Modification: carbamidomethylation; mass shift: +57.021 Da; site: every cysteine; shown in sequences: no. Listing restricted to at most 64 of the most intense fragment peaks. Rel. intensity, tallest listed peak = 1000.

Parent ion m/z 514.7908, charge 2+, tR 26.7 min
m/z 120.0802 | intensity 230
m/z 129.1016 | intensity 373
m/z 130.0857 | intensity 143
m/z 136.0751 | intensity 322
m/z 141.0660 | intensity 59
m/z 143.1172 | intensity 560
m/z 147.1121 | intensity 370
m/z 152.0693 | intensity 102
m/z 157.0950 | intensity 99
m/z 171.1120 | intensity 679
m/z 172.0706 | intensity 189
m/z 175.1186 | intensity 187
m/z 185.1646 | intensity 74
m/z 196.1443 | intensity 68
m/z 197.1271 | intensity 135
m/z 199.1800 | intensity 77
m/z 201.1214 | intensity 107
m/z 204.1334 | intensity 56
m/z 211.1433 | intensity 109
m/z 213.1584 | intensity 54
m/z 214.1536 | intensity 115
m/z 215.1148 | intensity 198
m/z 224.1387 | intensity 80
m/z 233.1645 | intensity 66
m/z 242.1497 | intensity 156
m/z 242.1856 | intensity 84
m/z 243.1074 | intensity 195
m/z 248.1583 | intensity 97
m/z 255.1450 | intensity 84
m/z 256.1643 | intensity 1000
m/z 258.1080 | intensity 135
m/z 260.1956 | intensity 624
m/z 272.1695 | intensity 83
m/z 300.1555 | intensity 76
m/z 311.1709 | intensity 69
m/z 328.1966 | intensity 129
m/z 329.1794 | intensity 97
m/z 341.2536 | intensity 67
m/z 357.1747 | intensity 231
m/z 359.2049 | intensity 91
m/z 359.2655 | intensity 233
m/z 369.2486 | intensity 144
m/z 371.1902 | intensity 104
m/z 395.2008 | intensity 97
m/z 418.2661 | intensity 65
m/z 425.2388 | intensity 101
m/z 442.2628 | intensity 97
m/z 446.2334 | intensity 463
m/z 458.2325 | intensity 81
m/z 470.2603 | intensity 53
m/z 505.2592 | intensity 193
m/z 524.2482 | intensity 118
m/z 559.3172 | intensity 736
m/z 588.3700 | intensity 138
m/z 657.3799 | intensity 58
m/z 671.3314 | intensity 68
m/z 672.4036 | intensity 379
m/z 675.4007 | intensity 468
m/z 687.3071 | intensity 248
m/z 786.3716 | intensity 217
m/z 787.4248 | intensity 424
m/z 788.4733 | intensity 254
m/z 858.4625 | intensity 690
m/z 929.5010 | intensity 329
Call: VAADIISSPR (prob. 0.99)
Modified residues: none
Molecular formula: C44H77N13O15
Monoisotopic mass: 1027.5662 Da
Error: +0.8 ppm
Bond coverage: 9 of 9
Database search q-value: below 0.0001
Source protein: REPS (RalBP1-associated Eps domain-containing protein) homolog (reps-1, Q8MYM6)
Location: 19-28
Protein's organism: Caenorhabditis elegans
Neutral mass: 1027.567 Da
Residues whose order the peaks leave open: none
Peak annotations: 175.12 is y(1), 272.17 is y(2), 359.20 is y(3), 446.23 is y(4), 559.32 is y(5), 672.40 is y(6), 787.42 is y(7), 858.46 is y(8), 929.50 is y(9), 171.11 is b(2), 242.15 is b(3), 357.17 is b(4), 470.26 is b(5), 255.15 is y(2)-NH3, 328.20 is y(6)-NH3++, 224.14 is b(3)-H2O, 143.12 is a(2), 214.15 is a(3), 329.18 is a(4), 442.26 is a(5), 201.12 is internal IS, 258.11 is internal AAD, 300.16 is internal ADI, 371.19 is internal AADI

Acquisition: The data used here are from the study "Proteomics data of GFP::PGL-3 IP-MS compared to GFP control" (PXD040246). Sample species: Caenorhabditis elegans. The sample: material: embryos; treatment: heat stress (26 °C); extract: GFP-Trap immunoprecipitation. The digest was prepared with trypsin. Measured on Orbitrap Exploris 480 (HCD).